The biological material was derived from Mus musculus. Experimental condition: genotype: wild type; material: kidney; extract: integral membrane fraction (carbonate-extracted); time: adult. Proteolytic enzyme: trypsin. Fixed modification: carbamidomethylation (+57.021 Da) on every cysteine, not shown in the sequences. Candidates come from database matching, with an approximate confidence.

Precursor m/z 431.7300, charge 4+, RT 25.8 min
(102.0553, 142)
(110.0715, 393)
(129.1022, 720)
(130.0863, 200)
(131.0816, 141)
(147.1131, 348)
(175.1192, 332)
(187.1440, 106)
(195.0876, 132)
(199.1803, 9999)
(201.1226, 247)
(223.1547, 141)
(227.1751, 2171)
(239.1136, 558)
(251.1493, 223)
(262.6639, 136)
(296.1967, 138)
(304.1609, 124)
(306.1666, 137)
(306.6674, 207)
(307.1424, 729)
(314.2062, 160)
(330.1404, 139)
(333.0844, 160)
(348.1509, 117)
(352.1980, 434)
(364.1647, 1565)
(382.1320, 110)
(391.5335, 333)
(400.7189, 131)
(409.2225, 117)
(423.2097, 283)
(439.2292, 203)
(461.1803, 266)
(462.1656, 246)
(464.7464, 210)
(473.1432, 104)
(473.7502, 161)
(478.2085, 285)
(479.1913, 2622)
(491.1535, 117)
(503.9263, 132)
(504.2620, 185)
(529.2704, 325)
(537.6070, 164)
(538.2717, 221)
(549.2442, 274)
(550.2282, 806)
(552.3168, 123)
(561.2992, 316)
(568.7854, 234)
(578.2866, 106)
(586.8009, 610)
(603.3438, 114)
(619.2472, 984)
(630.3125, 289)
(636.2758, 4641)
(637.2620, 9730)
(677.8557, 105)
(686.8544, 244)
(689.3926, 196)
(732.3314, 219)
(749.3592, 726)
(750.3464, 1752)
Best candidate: ITHLSPEEQKEKER (0.90)
Chemical formula: C73H122N22O26
Calculated monoisotopic mass: 1722.8901 Da
Mass error: +0.5 ppm
Bond coverage: 11 of 13
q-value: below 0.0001
Protein match: Polypeptide N-acetylgalactosaminyltransferase 3 (Galnt3, P70419)
Species: Mus musculus
Residues the ladder does not order: E8-Q9, E11-K12
Assigned peaks: 175.1192 -> y1, 304.1609 -> y2, 561.2992 -> y4, 689.3926 -> y5, 473.7502 -> y7^2, 538.2717 -> y8^2, 586.8009 -> y9^2, 391.5335 -> y9^3, 630.3125 -> y10^2, 686.8544 -> y11^2, 503.9263 -> y12^3, 537.6070 -> y13^3, 352.1980 -> b3, 552.3168 -> b5, 400.7189 -> y6-NH3^2, 464.7464 -> y7-H2O^2, 529.2704 -> y8-H2O^2, 578.2866 -> y9-NH3^2, 677.8557 -> y11-H2O^2, 187.1440 -> a2, 102.0553 -> imm. E, 110.0715 -> imm. H, 504.2620 -> y12^3 isotope